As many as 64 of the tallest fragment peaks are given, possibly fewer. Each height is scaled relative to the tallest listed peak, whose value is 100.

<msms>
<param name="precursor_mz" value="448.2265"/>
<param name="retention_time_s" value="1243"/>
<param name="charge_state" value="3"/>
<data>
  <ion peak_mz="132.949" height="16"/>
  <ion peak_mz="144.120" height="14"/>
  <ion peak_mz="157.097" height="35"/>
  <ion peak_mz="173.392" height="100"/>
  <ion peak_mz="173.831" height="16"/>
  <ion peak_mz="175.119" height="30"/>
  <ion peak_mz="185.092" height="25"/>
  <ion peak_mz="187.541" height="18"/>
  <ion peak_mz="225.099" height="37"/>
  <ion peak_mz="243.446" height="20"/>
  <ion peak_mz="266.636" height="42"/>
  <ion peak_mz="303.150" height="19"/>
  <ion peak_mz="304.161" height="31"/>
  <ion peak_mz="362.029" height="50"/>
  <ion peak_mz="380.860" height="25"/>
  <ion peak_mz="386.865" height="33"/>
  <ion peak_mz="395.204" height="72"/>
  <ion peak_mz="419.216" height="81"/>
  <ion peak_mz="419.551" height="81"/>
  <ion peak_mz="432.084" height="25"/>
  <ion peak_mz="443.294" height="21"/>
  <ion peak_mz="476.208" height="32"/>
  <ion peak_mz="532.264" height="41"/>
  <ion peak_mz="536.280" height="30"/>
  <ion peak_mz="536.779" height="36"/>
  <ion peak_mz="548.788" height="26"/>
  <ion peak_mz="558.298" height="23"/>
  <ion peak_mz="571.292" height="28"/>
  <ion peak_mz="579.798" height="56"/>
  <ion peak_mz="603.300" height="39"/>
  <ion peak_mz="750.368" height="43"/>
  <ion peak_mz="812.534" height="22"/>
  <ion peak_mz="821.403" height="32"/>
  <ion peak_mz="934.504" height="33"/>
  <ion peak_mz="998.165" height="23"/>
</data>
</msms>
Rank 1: SPSHLAFAHYGR (prob. 0.99)
Modified residues: none
Monoisotopic mass: 1341.6578 Da
Matched intensity: 57%
Cleavages seen: 9 of 11
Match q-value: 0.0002
Protein: Hydroxyacylglutathione hydrolase (gloB1, A0A0D8FVL8)
Species: Ferrimicrobium acidiphilum
Observed mass: 1341.658 Da
Annotation:
157.097 → a(2)
175.119 → y(1)
185.092 → b(2)
225.099 → SH internal
266.636 → y(4) 2+
386.865 → y(10) 3+
395.204 → y(3)
419.216 → y(11) 3+
419.551 → y(11) 3+ iso1
532.264 → y(4)
536.280 → y(9) 2+
536.779 → y(9) 2+ iso1
579.798 → y(10) 2+
603.300 → y(5)
750.368 → y(6)
821.403 → y(7)

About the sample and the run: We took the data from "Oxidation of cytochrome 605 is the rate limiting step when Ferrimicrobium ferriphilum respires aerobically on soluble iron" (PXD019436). The biological source of the sample is Ferrimicrobium acidiphilum DSM 19497. Sample conditions: run type: fraction series; strain: DSM 19497; material: cells; fraction: basic reverse phase fraction 11. enzyme=trypsin. Run on Orbitrap Fusion, fragmented with HCD.